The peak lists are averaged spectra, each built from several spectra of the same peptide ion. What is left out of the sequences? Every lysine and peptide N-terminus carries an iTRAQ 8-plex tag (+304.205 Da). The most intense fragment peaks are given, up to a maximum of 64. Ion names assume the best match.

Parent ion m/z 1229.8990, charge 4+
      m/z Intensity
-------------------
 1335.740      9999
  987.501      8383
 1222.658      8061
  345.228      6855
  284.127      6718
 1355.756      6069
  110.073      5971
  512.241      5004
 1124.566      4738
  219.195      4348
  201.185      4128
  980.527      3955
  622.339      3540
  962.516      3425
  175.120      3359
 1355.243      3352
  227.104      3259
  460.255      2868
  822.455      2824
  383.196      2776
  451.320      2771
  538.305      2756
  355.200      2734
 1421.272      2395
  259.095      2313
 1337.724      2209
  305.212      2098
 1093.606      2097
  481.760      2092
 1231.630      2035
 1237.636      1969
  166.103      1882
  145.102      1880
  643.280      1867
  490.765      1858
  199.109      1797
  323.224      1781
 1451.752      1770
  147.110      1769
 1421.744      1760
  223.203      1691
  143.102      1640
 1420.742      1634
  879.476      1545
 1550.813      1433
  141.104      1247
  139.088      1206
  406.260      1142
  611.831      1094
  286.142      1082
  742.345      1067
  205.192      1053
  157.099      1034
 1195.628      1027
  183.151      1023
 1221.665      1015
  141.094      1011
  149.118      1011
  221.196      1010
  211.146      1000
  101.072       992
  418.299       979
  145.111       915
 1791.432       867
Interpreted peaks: 175.120 [y1 +R]; 345.228 [y3 +GL]; 460.255 [y4 +D]; 987.501 [y9]; 1124.566 [y10 +H]; 1237.636 [y11 +I]; 1451.752 [y13 +TL]; 1550.813 [y14 +V]; 1355.243 [y22++]; 1420.742 [y23++ +M]; 1791.432 [y30++]; 406.260 [b1 +T]; 622.339 [b3 +TD]; 822.455 [b5 +VT]; 879.476 [b6 +G]; 980.527 [b7 +T]; 1093.606 [b8 +I]; 1222.658 [b9 +E]; 1335.740 [b10 +L]; 962.516 [b7-H2O]; 157.099 [internal GV]; 183.151 [internal LP-CO]; 199.109 [internal PE-CO]; 211.146 [internal LP]; 227.104 [internal PE]; 284.127 [internal PEG]; 286.142 [internal EGV]; 383.196 [internal PEGV]; 512.241 [internal PEGVE]; 643.280 [internal PEGVEM]; 110.073 [imm. H]; 305.212 [whole tag]; 1355.756 [y22++ 13C]
Match: TTDVTGTIELPEGVEMVMPGDNIKMVVTLIHPIAMDDGLR
Conf.: 0.90
Mods: only the fixed ones
Monoisotopic mass: 4915.5669 Da
Matched intensity: 67%
Bond coverage: 18 of 39
Residues the ladder does not order: T2-D3, V4-T5, P11-V17, P19-V26, T28-L29, P32-D36, G38-L39

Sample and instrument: The analysed material came from Escherichia coli. Ion dissociation was performed by HCD.